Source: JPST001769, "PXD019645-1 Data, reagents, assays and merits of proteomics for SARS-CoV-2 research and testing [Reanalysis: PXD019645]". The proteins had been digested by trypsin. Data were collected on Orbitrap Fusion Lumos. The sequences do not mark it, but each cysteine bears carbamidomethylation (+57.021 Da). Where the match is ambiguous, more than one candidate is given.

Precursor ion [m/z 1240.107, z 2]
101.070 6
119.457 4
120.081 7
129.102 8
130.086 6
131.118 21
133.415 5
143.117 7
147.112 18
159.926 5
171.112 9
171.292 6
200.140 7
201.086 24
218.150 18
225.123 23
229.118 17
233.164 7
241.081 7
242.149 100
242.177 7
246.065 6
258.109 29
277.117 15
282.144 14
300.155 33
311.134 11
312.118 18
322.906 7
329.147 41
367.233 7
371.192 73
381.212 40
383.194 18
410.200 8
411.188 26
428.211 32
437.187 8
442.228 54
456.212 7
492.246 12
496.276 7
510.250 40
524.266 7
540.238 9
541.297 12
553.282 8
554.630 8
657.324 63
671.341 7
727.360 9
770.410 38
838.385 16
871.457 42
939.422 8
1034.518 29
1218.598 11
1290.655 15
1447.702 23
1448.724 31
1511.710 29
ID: LQEAVEANLGTAM[Oxidation]TYTLFEYAK [99%]
Molecular formula: C111H171N25O37S | Matched intensity: 77%
Ion assignments:
m/z 242.15: b2
m/z 371.19: b3
m/z 657.32: y5
m/z 442.23: b4
m/z 871.46: y7
m/z 329.15: internal-QEA
m/z 510.25: y4
m/z 381.21: y3
m/z 770.41: y6
m/z 300.16: internal-EAV
m/z 428.21: internal-QEAV
m/z 258.11: internal-QE
m/z 1511.71: y13
m/z 1034.52: y8
m/z 201.09: internal-EA
m/z 225.12: b2-NH3
m/z 1447.70: y13-CH4SO
m/z 147.11: y1
m/z 218.15: y2
m/z 229.12: internal-VE
m/z 838.39: b8-NH3
m/z 277.12: internal-FE
m/z 282.14: internal-EAV-H2O
m/z 541.30: b5
m/z 492.25: y4-H2O
m/z 311.13: internal-QEA-H2O
m/z 1218.60: y10-CH4SO
m/z 171.11: internal-AV
m/z 129.10: y1-H2O
m/z 524.27: b5-NH3
m/z 200.14: y2-H2O
m/z 120.08: F immonium
m/z 143.12: internal-AV-CO
m/z 130.09: y1-NH3
m/z 101.07: Q immonium